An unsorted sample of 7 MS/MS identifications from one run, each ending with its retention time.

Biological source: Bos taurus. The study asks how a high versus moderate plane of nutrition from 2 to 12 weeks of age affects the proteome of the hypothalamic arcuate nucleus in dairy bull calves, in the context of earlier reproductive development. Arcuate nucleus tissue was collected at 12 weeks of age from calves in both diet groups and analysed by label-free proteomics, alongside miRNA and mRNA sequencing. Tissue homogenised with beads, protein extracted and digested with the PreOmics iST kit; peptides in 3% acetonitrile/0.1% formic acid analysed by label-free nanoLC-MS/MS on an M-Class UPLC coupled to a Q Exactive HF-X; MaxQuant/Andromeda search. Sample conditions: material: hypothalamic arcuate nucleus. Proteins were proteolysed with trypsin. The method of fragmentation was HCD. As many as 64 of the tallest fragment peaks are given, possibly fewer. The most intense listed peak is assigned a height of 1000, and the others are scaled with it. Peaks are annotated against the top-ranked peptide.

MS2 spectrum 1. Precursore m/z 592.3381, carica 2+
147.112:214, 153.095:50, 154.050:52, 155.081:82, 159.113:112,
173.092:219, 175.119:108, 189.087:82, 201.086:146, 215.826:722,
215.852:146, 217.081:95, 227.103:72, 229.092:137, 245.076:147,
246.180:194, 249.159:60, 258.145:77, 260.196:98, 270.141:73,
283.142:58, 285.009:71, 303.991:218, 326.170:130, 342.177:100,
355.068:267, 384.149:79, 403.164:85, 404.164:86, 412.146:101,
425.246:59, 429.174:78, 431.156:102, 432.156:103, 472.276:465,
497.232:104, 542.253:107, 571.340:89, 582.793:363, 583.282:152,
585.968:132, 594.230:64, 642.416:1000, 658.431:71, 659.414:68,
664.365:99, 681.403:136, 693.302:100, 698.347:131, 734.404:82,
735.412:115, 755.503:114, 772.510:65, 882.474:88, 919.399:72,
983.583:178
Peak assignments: 147.112 -> y1 +K, 260.196 -> y2 +L, 642.416 -> y6, 755.503 -> y7 +L, 983.583 -> y9 +NN, 201.086 -> b2 +AE, 429.174 -> b4 +NN, 542.253 -> b5 +L, 412.146 -> b4-17, 173.092 -> a2, 342.177 -> internal NNL
Candidates, best first: {"AENNLPATILK": "99%"}
Elution time: 60.4 minutes

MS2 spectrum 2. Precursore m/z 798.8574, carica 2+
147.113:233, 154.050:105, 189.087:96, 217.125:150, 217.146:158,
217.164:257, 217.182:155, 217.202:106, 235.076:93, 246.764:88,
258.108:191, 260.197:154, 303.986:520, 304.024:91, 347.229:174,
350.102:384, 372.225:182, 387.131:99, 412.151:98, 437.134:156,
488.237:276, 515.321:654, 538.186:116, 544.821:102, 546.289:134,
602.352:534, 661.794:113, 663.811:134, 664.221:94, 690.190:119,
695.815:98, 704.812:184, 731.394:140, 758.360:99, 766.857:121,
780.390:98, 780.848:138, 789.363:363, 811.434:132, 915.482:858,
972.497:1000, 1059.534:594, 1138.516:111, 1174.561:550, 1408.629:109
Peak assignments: 147.113 -> y1 +K, 260.197 -> y2 +L, 347.229 -> y3 +S, 515.321 -> y5 +PA, 602.352 -> y6 +S, 731.394 -> y7 +E, 915.482 -> y9 +PS, 972.497 -> y10 +G, 1059.534 -> y11 +S, 1174.561 -> y12 +D, 1408.629 -> y14 +SM[Oxidation], 704.812 -> y14^2+, 189.087 -> b2 +ST, 538.186 -> b5 +SM[Oxidation]D, 695.815 -> y14-18^2+, 258.108 -> b3-18, 664.221 -> b7-18, 766.857 -> prec-64^2+, 235.076 -> internal SM[Oxidation], 350.102 -> internal SM[Oxidation]D, 437.134 -> internal SM[Oxidation]DS
Candidates, best first: {"STSM[Oxidation]DSGPSESPASLK": "99%"}
Elution time: 28.1 minutes

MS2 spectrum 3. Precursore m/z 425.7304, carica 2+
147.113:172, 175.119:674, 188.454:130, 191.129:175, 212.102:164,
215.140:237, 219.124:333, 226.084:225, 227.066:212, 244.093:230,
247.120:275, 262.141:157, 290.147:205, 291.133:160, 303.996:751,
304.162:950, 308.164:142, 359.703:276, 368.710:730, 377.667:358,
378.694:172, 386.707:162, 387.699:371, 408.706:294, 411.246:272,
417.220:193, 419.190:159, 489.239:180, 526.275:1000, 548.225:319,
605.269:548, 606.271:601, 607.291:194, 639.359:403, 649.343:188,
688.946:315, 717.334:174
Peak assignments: 175.119 -> y1 +R, 411.246 -> y3 +HV, 526.275 -> y4 +D, 639.359 -> y5 +I, 368.710 -> y6^2+ +P, 212.102 -> b2 +NP, 359.703 -> y6-18^2+, 308.164 -> b3-17, 417.220 -> prec-17^2+
Candidates, best first: {"NPIDHVR": "98%"}
Elution time: 20.9 minutes

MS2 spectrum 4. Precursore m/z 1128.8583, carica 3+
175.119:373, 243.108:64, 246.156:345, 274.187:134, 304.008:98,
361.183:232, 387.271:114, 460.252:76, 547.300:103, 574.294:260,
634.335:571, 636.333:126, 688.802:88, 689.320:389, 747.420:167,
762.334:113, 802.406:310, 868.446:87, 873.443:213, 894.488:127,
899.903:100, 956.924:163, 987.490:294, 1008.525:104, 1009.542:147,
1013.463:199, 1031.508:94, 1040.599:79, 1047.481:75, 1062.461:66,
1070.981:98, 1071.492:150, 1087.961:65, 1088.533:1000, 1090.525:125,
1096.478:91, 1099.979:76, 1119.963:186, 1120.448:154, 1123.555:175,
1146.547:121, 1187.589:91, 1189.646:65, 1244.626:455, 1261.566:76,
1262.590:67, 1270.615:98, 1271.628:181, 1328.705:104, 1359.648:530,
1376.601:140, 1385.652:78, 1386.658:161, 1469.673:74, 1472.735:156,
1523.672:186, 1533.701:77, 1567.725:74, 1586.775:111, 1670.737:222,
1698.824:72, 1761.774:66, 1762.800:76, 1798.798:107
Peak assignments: 175.119 -> y1 +R, 246.156 -> y2 +A, 361.183 -> y3 +D, 460.252 -> y4 +V, 574.294 -> y5 +N, 689.320 -> y6 +D, 802.406 -> y7 +L, 873.443 -> y8 +A, 987.490 -> y9 +N, 1088.533 -> y10 +T, 1187.589 -> y11 +V, 1244.626 -> y12 +G, 1359.648 -> y13 +D, 1472.735 -> y14 +L, 1586.775 -> y15 +N, 868.446 -> b8, 1031.508 -> b9 +Y, 1146.547 -> b10 +D, 1261.566 -> b11 +D, 1376.601 -> b12 +D, 688.802 -> b12^2+, 1523.672 -> b13 +F, 762.334 -> b13^2+, 1670.737 -> b14 +F, 1798.798 -> b15 +Q, 899.903 -> b15^2+, 956.924 -> b16^2+ +N, 1013.463 -> b17^2+ +L, 1070.981 -> b18^2+ +D, 1062.461 -> b18-17^2+, 243.108 -> internal QN, 1071.492 -> b18^2+ M+1
Candidates, best first: {"VGPDTERIYDDDFFQNLDGVTNALDNVDAR": "99%"}
Probably mixed in: YSDEGGNM[Oxidation]DFDNFISC[Carbamidomethyl]LVR (2+, m/z 1127.98): 274.187 -> y2, 387.271 -> y3, 547.300 -> y4, 634.335 -> y5, 747.420 -> y6, 894.488 -> y7, 1008.525 -> y8, 1123.555 -> y9, 1385.652 -> y11
Elution time: 98.9 minutes

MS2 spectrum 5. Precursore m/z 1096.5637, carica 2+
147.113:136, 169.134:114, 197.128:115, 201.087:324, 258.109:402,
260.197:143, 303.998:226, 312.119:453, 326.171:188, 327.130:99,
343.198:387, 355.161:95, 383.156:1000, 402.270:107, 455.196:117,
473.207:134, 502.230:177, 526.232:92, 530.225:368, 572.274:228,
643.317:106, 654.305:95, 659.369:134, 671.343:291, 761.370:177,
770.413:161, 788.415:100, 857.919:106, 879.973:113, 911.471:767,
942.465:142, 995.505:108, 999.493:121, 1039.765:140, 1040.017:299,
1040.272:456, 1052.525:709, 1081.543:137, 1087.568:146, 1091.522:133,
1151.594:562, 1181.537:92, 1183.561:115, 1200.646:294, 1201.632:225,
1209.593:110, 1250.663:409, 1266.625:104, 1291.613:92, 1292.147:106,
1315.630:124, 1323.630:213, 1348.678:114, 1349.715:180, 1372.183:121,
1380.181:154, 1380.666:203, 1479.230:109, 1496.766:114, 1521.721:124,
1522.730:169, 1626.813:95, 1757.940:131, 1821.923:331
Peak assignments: 147.113 -> y1 +K, 260.197 -> y2 +L, 995.505 -> y9, 1052.525 -> y10 +G, 1151.594 -> y11 +V, 1250.663 -> y12 +V, 1496.766 -> y14 +M[Oxidation]V, 1821.923 -> y17 +PVE, 911.471 -> y17^2+, 201.087 -> b2 +AE, 258.109 -> b3 +G, 942.465 -> b9, 1757.940 -> y17-64, 326.171 -> internal PVE, 473.207 -> internal PVEM[Oxidation], 572.274 -> internal PVEM[Oxidation]V, 671.343 -> internal PVEM[Oxidation]VV
Candidates, best first: {"AEGIPVEM[Oxidation]VVVGDDSAFTVLK": "99%"}
Elution time: 97.3 minutes

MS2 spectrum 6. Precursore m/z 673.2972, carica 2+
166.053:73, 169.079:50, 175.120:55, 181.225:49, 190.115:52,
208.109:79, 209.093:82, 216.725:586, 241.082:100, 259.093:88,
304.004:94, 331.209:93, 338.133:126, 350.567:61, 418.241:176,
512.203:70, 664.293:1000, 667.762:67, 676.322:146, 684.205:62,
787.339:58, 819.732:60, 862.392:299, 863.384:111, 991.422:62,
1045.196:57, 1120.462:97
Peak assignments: 175.120 -> y1 +R, 331.209 -> y3 +GV, 418.241 -> y4 +S, 676.322 -> y6 +EE, 862.392 -> y8 +GE, 991.422 -> y9 +E, 1120.462 -> y10 +E, 208.109 -> b2-18, 209.093 -> b2-17, 338.133 -> b3-17, 664.293 -> prec-18^2+, 241.082 -> internal EE-18, 259.093 -> internal EE
Candidates, best first: {"QPEEGEEESGVR": "99%"}
Elution time: 18.3 minutes

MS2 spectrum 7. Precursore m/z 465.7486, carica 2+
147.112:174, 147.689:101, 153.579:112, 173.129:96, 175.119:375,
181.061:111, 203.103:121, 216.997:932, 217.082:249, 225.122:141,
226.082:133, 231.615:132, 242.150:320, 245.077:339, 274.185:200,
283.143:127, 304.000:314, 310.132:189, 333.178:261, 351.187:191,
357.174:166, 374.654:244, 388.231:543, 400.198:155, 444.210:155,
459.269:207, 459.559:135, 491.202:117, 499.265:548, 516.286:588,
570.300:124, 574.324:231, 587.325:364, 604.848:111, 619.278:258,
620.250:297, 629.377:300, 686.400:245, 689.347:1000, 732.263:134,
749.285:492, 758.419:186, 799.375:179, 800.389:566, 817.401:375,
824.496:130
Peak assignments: 147.112 -> y1 +K, 333.178 -> y3 +GE, 574.324 -> y5 +IQ, 689.347 -> y6 +D, 817.401 -> y7 +Q, 242.150 -> b2 +LQ, 357.174 -> b3 +D, 444.210 -> y4-17, 800.389 -> y7-17, 400.198 -> y7-18^2+, 225.122 -> b2-17
Candidates, best first: {"LQDIQGEK": "98%"}
Probably mixed in: QNQHEELQNVR (3+, m/z 465.56): 175.119 -> y1, 274.185 -> y2, 388.231 -> y3, 516.286 -> y4, 629.377 -> y5, 758.419 -> y6
Elution time: 20.7 minutes